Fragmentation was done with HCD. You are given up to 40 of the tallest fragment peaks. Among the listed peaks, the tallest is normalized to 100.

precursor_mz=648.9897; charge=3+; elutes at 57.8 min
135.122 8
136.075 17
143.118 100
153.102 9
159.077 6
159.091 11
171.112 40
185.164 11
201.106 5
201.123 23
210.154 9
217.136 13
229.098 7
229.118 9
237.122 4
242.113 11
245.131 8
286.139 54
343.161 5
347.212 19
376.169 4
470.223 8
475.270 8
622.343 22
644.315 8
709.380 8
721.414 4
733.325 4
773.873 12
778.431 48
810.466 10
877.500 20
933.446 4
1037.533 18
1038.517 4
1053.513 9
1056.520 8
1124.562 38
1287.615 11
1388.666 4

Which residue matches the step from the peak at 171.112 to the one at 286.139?
Spacing 115.027 -> aspartate (D), residue mass 115.027.

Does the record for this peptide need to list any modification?
Yes. Modification list: carbamidomethylation on C10 and deamidation on N16.

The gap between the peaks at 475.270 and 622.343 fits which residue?
The spacing of 147.073 matches phenylalanine (F), whose residue mass is 147.068.

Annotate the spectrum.
immonium Y 136.075
a2 143.118
b2-H2O 153.102
internal GT 159.077
b2 171.112
internal ID-CO 201.123
internal ID 229.118
b3 286.139
y4 475.270
y5 622.343
y11(2+) 644.315
y6 721.414
y14(2+) 773.873
y7 778.431
y8 877.500
y9 1037.533
y10 1124.562
y11 1287.615
y12 1388.666

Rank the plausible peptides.
GIDLGTTYSC(cam)VGVFKN(deam)GR - 99%

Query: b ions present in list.
b2 and b3.